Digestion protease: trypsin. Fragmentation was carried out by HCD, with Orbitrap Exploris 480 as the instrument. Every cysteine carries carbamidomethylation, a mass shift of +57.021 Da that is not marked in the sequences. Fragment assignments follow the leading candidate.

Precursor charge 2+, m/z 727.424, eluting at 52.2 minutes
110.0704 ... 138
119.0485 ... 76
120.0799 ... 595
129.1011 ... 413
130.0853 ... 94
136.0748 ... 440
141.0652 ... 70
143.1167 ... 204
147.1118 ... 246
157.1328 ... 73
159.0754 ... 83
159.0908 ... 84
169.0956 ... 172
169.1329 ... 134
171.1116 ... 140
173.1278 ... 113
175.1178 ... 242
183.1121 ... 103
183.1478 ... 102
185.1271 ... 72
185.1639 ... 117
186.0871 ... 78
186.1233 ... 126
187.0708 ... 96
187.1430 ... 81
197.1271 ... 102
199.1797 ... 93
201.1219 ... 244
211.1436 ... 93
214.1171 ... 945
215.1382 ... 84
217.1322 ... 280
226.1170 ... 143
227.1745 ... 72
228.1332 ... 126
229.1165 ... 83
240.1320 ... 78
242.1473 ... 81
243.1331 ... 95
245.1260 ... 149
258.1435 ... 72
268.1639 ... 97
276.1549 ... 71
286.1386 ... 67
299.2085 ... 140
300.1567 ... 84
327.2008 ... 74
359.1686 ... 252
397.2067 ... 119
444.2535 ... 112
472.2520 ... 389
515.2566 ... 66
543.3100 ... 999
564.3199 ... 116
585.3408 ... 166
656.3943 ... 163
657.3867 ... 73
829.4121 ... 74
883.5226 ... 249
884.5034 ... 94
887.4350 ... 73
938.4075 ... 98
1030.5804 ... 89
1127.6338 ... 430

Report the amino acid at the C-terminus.
K, lysine.

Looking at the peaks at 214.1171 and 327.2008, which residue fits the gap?
Delta = 113.0837; match: leucine or isoleucine (L/I) (residue mass 113.0841).

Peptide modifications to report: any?
No, none to report.

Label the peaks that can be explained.
147.11 (y1), 276.15 (y2), 543.31 (y5), 656.39 (y6), 883.52 (y8), 1030.58 (y9), 1127.63 (y10), 564.32 (y10^2), 214.12 (b3), 327.20 (b4), 129.10 (y1-H2O), 130.09 (y1-NH3), 258.14 (y2-H2O), 186.12 (a3), 299.21 (a4), 268.16 (PAV internal), 359.17 (PFN internal), 397.21 (PAVE internal), 472.25 (IPFN internal), 120.08 (F immonium)

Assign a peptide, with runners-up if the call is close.
GGVIPFNLIPAVEK
Confidence: secure
Competing matches: none